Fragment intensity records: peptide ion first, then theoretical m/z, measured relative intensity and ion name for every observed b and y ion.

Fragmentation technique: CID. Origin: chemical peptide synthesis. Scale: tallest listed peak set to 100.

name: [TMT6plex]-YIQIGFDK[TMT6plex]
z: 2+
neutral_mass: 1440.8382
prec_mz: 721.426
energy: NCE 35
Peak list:
376.276 92 y1
393.234 55 b1
491.303 15 y2
506.318 43 b2
634.376 92 b3
638.371 14 y3
695.393 93 y4
747.460 43 b4
804.482 18 b5
808.477 48 y5
936.535 34 y6
951.550 13 b6
1049.619 52 y7
1066.577 100 b7
END

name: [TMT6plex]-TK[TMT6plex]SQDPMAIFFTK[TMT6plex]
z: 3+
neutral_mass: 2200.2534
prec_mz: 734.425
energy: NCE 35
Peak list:
376.276 4 y1
452.287 3 b4++
477.323 10 y2
478.294 2 y6++
509.800 100 b5++
558.327 2 b6++
623.847 10 b7++
624.392 21 y3
659.365 38 b8++
715.908 33 b9++
771.460 22 y4
775.508 2 b3
789.442 21 b10++
862.976 7 b11++
884.544 8 y5
913.500 2 b12++
955.581 4 y6
1018.593 5 b5
1183.675 34 y8
END

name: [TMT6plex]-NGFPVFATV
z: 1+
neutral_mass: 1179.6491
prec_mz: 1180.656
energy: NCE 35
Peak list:
344.213 5 b1
401.235 15 b2
548.303 86 b3
633.361 11 y6
645.356 10 b4
744.424 62 b5
780.429 3 y7
837.451 1 y8
891.493 84 b6
962.530 100 b7
1063.577 69 b8
END

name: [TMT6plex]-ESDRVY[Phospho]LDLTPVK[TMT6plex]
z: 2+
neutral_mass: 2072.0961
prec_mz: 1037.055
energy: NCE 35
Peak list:
359.213 5 b1
376.276 32 y1
446.245 2 b2
475.344 3 y2
561.272 34 b3
572.397 82 y3
629.338 3 y8++
644.295 3 b8++
673.445 22 y4
717.373 12 b4
751.360 4 b10++
756.923 27 y10++
786.529 100 y5
799.887 4 b11++
814.437 3 y11++
816.441 7 b5
849.421 5 b12++
857.953 24 y12++
901.556 12 y6
1014.640 16 y7
1059.471 5 b6
1172.555 7 b7
1257.669 5 y8
1287.582 73 b8
1356.738 6 y9
1400.666 11 b9
1501.714 10 b10
1512.839 24 y10
1598.766 1 b11
1697.835 14 b12
1714.898 4 y12
END

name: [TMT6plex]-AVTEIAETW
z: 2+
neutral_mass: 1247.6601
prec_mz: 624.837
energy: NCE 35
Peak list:
205.097 16 y1
306.145 57 y2
400.276 4 b2
435.187 9 y3
501.323 11 b3
506.225 14 y4
630.366 5 b4
743.450 39 b5
748.351 2 y6
814.487 30 b6
849.399 2 y7
943.530 100 b7
1044.578 59 b8
END

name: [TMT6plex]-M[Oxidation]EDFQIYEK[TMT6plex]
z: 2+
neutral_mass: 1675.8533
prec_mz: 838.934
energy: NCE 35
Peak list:
376.276 20 y1
621.275 40 b3
668.382 40 y3
1056.593 100 y6
1301.592 20 b8
END

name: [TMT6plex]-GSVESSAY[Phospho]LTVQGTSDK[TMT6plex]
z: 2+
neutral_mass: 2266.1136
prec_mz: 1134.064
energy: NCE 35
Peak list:
374.224 7 b2
376.276 67 y1
473.292 21 b3
491.303 10 y2
532.793 2 y8++
578.335 15 y3
589.335 3 y9++
602.335 100 b4
679.382 7 y4
689.367 29 b5
736.404 42 y5
746.368 3 y11++
776.399 29 b6
789.884 7 y12++
833.400 4 y13++
847.436 58 b7
864.462 52 y6
897.922 4 y14++
947.456 3 y15++
963.531 35 y7
990.972 7 y16++
1064.578 51 y8
1090.466 42 b8
1177.663 28 y9
1203.550 30 b9
1304.597 5 b10
1403.666 22 b11
1420.692 25 y10
1491.729 15 y11
1531.724 29 b12
1578.761 8 y12
1588.746 3 b13
1665.793 26 y13
1689.793 1 b14
1776.825 7 b15
1794.836 10 y14
1891.852 42 b16
1893.904 10 y15
1980.936 5 y16
END

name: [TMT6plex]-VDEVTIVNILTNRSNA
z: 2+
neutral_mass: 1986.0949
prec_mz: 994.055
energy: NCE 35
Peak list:
329.239 14 b1
444.266 100 b2
444.749 42 y8++
447.231 4 y4
501.770 2 y9++
551.304 1 y10++
561.274 9 y5
573.308 57 b3
607.846 9 y11++
658.370 1 y12++
662.322 19 y6
672.377 47 b4
707.904 5 y13++
772.426 23 y14++
773.424 42 b5
775.406 44 y7
829.939 6 y15++
848.993 20 b13++
886.508 58 b6
888.490 29 y8
892.509 18 b14++
949.531 7 b15++
1002.533 18 y9
1099.620 22 b8
1101.601 52 y10
1212.704 37 b9
1214.685 44 y11
1315.733 30 y12
1325.788 13 b10
1414.801 18 y13
1426.835 3 b11
1540.878 2 b12
1543.844 25 y14
1658.871 9 y15
END